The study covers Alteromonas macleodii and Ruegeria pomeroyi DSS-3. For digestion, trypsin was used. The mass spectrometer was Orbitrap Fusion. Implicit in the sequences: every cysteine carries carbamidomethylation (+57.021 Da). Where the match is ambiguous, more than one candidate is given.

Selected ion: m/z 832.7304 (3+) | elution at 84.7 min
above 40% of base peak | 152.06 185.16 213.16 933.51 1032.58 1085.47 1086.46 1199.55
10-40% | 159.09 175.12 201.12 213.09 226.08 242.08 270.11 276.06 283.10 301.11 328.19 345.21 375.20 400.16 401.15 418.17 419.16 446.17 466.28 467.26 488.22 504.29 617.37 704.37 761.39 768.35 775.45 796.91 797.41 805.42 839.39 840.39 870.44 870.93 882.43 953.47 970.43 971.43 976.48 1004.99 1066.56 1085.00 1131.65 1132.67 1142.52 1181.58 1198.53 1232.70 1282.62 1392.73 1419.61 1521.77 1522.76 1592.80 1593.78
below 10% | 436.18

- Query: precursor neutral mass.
  The value is 2495.169 Da, the product of (m/z − 1.00728) and 3.

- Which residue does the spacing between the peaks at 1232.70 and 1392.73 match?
  The difference is 160.03, which corresponds to cysteine (C) with carbamidomethylation, residue mass 160.03.

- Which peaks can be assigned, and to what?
  504.29 = y4 | 617.37 = y5 +I | 775.45 = y7 +GT | 933.51 = y9 +TG | 467.26 = y9^2 | 1032.58 = y10 +V | 1131.65 = y11 +V | 1232.70 = y12 +T | 1392.73 = y13 +C | 1521.77 = y14 +E | 761.39 = y14^2 | 1592.80 = y15 +A | 796.91 = y15^2 | 870.44 = y16^2 +F | 976.48 = y18^2 +PD | 1004.99 = y19^2 +G | 1085.00 = y20^2 +C | 1142.52 = y21^2 +D | 213.16 = b2 +VL | 328.19 = b3 +D | 488.22 = b4 +C | 1086.46 = b10-H2O | 185.16 = a2 | 201.12 = internal TV | 213.09 = internal PD | 270.11 = internal GPD | 276.06 = internal DC | 797.41 = y15^2 M+1 | 1522.76 = y14 M+1

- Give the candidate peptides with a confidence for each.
  VLDCGPDFAECTVVTGGTISNRK
Confidence in the match: secure, 99%
Alternative assignments: none in contention
Apparently also in the isolation window: ENGYIDMATYEAER, charge 2, m/z 831.36; its peaks: 175.12 = y1 | 301.11 = b3 | 375.20 = y3 | 768.35 = y6 | 839.39 = y7 | 970.43 = y8 | 1198.53 = y10